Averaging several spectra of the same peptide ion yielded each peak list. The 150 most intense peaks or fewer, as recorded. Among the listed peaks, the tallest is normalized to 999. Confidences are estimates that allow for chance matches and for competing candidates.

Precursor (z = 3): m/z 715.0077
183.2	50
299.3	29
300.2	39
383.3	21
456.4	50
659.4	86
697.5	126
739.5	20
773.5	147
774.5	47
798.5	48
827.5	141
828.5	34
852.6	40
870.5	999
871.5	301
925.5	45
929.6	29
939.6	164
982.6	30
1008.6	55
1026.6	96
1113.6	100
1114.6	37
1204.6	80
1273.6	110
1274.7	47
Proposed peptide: SDRPLGAELSSC(+57.02)PDSEPLGR
Assignment confidence: high
Modified residues: carbamidomethylation on C12
Chemical formula: C87H143N27O34S
Calculated mass: 2142.0011 Da
Matched intensity: 85%
Identified fragments:
773.5: y7
870.5: y8
1204.6: y11
659.4: y12++
456.4: b4
697.5: b7
939.6: b9
1026.6: b10
1113.6: b11
1273.6: b12
852.6: y8-H2O
1008.6: b10-H2O
798.5: a8
774.5: y7 M+1
871.5: y8 M+1
1114.6: b11 M+1
1274.7: b12 M+1

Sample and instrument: The sample was sourced from Zea mays. These are HCD spectra. Fragments were measured at unit resolution, so match them within 0.5 m/z.